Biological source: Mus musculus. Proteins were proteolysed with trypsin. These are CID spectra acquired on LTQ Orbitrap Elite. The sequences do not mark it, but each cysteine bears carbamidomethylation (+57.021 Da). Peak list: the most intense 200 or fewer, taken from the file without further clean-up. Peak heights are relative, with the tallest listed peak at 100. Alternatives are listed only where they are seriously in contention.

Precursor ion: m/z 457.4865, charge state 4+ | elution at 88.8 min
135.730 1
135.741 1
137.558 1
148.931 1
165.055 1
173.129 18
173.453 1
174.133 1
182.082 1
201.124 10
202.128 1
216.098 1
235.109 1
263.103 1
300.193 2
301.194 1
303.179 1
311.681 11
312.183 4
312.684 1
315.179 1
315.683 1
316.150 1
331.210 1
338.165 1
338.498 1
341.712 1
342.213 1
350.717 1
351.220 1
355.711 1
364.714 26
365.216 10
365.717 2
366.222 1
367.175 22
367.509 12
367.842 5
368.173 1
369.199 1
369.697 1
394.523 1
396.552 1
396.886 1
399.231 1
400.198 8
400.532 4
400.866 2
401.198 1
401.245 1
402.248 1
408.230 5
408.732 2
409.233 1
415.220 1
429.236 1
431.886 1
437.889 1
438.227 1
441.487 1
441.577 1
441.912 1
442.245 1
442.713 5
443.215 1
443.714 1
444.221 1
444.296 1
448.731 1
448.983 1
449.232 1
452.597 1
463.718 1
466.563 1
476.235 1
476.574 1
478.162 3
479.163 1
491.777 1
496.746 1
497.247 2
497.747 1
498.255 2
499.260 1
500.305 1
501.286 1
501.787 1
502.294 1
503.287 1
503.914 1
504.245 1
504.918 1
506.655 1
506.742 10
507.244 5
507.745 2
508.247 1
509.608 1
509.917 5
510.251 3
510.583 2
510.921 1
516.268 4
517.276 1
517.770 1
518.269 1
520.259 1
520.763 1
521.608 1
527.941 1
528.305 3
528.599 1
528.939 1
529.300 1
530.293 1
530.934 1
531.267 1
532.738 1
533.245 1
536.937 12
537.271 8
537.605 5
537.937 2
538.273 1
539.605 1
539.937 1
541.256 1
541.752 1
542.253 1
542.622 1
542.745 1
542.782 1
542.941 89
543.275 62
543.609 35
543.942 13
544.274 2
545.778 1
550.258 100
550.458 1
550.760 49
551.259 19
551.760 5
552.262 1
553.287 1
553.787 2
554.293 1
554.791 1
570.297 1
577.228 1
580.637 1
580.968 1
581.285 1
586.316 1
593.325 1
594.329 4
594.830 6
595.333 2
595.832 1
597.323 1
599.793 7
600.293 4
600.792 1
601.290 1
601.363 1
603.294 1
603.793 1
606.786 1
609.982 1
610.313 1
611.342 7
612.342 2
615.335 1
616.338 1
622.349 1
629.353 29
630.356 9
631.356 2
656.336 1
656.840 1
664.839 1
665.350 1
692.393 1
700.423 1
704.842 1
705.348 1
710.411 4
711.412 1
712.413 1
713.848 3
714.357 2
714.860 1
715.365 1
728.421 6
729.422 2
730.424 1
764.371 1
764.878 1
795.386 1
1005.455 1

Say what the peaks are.
550.26 is y9++ | 542.94 is y14+++ | 543.28 is y14+++ 13C | 550.76 is y9++ 13C | 543.61 is y14+++ 13C2 | 629.35 is b6 | 367.18 is y9+++ | 551.26 is y9++ 13C2 | 173.13 is a2 | 543.94 is y14+++ 13C3 | 367.51 is y9+++ 13C | 311.68 is y5++ | 201.12 is b2 | 506.74 is y8++ | 630.36 is b6 13C | 400.20 is y10+++ | 611.34 is b6-H2O | 599.79 is y10++ | 728.42 is b7 | 551.76 is y9++ 13C3 | 507.24 is y8++ 13C | 442.71 is y7++ | 509.92 is y13+++ | 367.84 is y9+++ 13C2 | 400.53 is y10+++ 13C | 710.41 is b7-H2O | 600.29 is y10++ 13C | 516.27 is b5 | 312.18 is y5++ 13C | 510.25 is y13+++ 13C | 478.16 is internal SQM[+15.9949]D | 713.85 is y12++ | 729.42 is b7 13C | 507.75 is y8++ 13C2 | 400.87 is y10+++ 13C2 | 510.58 is y13+++ 13C2 | 498.26 is b5-H2O | 612.34 is b6-H2O 13C | 631.36 is b6 13C2 | 300.19 is b3 | 443.22 is y7++ 13C | 541.75 is y9-H2O++ 13C | 174.13 is a2 13C | 711.41 is b7-H2O 13C | 369.20 is y6++ | 600.79 is y10++ 13C2 | 541.26 is y9-H2O++ | 437.89 is y11+++ | 202.13 is b2 13C | 517.28 is b5 13C | 429.24 is internal IVTD | 476.24 is y12+++ | 704.84 is y12-H2O++ | 542.25 is y9-H2O++ 13C2 | 312.68 is y5++ 13C2 | 656.34 is y11++ | 764.37 is y13++ | 338.17 is y8+++ | 443.71 is y7++ 13C2 | 510.92 is y13+++ 13C3 | 401.20 is y10+++ 13C3 | 730.42 is b7 13C2 | 479.16 is internal SQM[+15.9949]D 13C | 656.84 is y11++ 13C | 508.25 is y8++ 13C3 | 764.88 is y13++ 13C | 601.29 is y10++ 13C3 | 438.23 is y11+++ 13C | 476.57 is y12+++ 13C | 499.26 is b5-H2O 13C | 216.10 is internal SQ | 441.49 is precursor-CH4SO++++ | 369.70 is y6++ 13C | 316.15 is internal VTD | 401.25 is b4 | 415.22 is internal DLVS | 700.42 is a7 | 712.41 is b7-H2O 13C2 | 580.97 is y15+++ 13C | 338.50 is y8+++ 13C | 301.19 is b3 13C | 622.35 is y5 | 705.35 is y12-H2O++ 13C | 580.64 is y15+++

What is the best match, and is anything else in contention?
SIVTDLVSQM[+15.9949]DPHGRR (confidence 0.99)

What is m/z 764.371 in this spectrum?
That's y13++ at m/z 764.371, in other words the last 13 residues (TDLVSQMDPHGRR), charge 2+.